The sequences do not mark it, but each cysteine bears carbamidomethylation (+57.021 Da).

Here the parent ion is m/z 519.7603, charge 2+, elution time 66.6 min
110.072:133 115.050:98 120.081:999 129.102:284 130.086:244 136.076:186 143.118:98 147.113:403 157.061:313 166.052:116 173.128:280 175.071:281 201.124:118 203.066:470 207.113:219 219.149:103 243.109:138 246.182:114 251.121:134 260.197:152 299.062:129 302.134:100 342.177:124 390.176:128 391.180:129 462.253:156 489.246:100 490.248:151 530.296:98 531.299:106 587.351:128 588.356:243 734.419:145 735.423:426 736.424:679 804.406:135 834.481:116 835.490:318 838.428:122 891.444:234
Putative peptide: FSDNISDLK (confidence 0.99)
Formula: C45H71N11O17; Calculated mass: 1037.5029 Da; Explained intensity: 33%; Order not shown by the fragments: D3-I5, S6-D7
Fragment matches:
120.081: immonium F
129.102: y1-H2O
130.086: y1-NH3
147.113: y1
207.113: a2
260.197: y2
462.253: y4
804.406: y7
891.444: y8

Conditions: Peptides were generated by digestion with trypsin. Acquired with HCD fragmentation.